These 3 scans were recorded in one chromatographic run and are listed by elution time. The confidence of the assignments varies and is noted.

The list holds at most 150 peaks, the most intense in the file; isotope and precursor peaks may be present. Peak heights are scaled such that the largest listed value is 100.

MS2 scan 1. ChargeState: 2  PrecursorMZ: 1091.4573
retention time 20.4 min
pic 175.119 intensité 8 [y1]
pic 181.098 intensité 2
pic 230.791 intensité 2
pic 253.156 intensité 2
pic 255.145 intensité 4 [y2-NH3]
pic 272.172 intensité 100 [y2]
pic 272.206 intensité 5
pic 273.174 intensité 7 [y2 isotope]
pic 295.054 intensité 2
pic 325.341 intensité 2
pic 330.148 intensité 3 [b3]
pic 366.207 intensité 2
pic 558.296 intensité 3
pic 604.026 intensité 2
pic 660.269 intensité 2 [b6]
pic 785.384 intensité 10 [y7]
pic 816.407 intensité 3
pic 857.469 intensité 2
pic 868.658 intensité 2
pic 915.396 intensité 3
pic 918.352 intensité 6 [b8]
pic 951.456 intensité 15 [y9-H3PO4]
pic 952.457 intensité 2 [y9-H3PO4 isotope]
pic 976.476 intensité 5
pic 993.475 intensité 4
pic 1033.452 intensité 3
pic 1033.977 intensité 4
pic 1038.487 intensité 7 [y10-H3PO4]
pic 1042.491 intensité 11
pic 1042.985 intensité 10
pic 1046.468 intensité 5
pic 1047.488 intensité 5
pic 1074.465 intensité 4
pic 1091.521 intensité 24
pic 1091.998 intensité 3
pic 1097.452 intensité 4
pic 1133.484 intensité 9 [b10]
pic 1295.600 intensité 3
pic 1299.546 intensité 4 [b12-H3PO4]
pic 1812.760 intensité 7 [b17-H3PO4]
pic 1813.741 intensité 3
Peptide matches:
1) MPTQSDEEKSPS[+79.9663]PTAEDPR | 98%

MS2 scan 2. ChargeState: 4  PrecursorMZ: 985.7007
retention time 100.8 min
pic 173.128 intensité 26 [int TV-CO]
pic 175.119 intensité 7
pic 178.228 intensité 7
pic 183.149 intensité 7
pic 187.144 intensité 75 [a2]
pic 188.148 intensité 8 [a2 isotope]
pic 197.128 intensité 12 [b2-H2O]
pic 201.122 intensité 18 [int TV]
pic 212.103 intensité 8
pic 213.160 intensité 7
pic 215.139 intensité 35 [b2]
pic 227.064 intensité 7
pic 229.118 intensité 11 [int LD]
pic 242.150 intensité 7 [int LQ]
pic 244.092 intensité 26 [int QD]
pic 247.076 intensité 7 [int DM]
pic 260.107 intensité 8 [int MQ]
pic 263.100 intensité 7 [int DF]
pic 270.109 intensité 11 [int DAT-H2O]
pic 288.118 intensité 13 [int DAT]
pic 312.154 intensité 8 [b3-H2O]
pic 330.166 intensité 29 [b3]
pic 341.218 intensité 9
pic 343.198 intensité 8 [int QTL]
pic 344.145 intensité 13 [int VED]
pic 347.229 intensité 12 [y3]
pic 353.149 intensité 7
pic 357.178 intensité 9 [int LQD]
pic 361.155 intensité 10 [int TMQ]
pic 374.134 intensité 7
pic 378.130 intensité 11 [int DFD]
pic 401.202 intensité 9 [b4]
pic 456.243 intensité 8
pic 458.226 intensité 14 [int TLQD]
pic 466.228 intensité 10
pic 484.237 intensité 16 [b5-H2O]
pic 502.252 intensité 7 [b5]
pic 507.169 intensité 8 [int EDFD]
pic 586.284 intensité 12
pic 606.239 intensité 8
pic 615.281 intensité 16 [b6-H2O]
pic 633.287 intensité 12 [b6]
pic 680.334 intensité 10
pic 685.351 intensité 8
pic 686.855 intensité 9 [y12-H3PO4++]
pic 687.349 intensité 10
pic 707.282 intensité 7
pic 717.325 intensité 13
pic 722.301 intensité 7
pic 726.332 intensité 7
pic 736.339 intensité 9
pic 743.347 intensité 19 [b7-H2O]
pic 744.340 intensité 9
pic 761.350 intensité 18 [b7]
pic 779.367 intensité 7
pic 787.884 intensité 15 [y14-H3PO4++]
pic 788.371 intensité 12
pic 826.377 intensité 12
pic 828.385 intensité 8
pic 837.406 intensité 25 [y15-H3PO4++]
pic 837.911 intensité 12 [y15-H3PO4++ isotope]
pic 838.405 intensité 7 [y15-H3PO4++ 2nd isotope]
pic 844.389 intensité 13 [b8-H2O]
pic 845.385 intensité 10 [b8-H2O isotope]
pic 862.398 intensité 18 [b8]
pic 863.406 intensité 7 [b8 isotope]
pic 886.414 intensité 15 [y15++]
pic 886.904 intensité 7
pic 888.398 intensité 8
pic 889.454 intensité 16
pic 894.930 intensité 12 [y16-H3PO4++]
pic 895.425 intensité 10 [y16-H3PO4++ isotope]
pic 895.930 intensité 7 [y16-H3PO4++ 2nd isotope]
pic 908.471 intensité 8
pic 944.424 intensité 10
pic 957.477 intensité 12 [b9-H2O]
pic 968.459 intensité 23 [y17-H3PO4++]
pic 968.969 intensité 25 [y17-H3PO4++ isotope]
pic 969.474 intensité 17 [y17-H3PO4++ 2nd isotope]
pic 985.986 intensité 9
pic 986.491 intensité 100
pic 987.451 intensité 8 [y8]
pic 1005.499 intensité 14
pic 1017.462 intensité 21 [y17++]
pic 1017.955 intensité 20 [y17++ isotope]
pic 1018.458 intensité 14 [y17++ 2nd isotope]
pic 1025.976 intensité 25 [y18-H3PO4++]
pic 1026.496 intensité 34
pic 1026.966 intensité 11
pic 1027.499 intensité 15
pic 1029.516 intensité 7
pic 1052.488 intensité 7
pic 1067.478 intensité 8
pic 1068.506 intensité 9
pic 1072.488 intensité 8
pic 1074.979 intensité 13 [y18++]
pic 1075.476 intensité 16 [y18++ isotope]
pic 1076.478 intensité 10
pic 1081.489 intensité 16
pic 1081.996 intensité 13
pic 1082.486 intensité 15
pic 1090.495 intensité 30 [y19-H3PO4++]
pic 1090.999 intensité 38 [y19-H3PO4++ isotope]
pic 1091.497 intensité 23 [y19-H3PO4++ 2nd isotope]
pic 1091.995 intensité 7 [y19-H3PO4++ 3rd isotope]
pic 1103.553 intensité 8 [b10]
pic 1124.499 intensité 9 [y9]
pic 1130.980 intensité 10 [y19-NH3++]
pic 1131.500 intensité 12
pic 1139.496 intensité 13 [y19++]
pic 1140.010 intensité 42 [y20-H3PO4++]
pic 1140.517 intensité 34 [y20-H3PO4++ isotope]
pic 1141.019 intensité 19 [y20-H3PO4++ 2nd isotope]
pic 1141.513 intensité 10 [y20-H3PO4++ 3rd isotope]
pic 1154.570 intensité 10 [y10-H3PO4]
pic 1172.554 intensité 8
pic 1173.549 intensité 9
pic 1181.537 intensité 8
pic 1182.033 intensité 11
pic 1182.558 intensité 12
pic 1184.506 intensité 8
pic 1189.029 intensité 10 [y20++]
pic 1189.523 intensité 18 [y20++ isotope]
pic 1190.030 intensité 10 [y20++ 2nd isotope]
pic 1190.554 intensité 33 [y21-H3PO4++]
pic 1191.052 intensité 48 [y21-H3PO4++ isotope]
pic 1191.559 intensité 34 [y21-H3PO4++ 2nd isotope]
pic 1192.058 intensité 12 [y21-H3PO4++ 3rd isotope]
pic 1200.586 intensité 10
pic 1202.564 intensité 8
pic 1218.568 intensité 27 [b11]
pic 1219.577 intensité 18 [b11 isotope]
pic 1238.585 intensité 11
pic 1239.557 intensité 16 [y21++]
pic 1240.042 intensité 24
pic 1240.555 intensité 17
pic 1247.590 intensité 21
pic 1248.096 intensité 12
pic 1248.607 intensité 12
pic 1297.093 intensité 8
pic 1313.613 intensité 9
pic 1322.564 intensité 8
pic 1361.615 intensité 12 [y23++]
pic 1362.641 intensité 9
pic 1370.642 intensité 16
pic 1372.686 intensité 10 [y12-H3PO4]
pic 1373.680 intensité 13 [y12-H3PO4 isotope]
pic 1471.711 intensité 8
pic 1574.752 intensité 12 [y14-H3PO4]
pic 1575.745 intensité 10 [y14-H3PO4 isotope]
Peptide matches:
1) TLDATMQTLQDMLTVEDFDVSDAFQHSRS[+79.9663]TESIK | 35%
2) TLDATMQTLQDMLTVEDFDVSDAFQHS[+79.9663]RSTESIK | 30%
3) TLDATMQTLQDMLTVEDFDVSDAFQHSRST[+79.9663]ESIK | 25%

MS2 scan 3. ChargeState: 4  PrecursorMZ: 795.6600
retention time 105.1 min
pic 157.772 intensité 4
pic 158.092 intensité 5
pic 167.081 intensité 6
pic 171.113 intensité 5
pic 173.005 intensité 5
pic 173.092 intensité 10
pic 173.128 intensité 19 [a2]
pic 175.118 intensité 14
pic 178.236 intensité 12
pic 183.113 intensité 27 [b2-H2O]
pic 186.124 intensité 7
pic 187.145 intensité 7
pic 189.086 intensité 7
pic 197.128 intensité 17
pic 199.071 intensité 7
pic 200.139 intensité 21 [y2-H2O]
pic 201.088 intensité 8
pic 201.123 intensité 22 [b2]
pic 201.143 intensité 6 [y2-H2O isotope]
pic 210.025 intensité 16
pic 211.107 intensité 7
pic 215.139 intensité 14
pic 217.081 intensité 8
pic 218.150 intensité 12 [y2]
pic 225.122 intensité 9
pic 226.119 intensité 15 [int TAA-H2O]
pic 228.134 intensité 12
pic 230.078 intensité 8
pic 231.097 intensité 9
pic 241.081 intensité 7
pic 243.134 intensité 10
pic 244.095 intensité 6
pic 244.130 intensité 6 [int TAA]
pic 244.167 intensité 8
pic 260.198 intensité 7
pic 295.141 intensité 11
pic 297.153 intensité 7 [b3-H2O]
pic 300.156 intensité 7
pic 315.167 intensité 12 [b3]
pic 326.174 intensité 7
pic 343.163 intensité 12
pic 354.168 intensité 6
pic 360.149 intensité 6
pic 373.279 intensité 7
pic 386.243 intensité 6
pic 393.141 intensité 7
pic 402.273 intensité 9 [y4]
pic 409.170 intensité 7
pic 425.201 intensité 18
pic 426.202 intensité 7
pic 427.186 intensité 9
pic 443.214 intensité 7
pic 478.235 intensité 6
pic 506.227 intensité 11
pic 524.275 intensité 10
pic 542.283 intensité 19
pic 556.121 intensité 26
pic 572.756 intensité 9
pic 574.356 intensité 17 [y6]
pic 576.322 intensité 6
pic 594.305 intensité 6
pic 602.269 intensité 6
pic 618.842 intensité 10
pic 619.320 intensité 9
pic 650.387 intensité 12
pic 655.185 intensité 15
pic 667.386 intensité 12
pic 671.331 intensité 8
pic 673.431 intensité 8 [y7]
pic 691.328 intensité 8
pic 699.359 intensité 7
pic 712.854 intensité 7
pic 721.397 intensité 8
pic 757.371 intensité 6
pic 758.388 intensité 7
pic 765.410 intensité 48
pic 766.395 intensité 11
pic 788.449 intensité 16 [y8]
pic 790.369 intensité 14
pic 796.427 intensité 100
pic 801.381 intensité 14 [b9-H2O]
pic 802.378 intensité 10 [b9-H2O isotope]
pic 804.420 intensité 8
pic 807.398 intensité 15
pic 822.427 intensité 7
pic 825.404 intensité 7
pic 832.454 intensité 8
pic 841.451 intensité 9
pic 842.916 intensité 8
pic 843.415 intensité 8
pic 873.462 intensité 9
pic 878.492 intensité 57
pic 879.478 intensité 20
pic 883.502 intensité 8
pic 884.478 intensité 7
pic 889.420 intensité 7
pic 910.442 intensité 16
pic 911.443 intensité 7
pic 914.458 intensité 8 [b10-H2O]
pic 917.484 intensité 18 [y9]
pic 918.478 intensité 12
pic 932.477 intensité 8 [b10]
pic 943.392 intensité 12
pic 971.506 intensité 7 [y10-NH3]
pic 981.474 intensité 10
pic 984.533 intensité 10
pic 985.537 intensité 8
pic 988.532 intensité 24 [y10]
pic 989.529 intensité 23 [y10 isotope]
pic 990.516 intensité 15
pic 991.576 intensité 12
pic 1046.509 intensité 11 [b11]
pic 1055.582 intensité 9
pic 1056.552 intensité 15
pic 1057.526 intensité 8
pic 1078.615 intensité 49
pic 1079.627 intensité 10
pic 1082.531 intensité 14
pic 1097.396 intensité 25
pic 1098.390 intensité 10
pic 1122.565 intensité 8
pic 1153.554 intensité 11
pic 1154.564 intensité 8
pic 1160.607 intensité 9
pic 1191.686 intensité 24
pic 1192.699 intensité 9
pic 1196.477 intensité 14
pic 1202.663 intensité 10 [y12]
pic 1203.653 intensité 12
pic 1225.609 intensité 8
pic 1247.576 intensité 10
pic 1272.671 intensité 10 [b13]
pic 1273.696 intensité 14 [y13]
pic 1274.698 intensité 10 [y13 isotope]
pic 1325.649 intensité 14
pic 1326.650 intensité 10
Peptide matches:
1) LSNVSSSGSINLLES[+79.9663]PQLATLAEDVTAALAK | 80%

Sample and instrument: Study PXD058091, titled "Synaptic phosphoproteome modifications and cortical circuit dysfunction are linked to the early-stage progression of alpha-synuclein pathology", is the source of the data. Sample origin: Mus musculus. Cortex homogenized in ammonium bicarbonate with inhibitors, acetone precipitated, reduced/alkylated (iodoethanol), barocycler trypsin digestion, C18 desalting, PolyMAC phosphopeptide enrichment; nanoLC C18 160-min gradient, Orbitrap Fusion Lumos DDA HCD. Recorded for this sample: strain: C57; material: sensorimotor cortex homogenate; treatment: monomeric alpha-synuclein (control); time: 3 months post-injection; extract: phosphopeptide enrichment (PolyMAC). Protein cleavage by trypsin. Instrument = Orbitrap Fusion Lumos; fragmentation = HCD.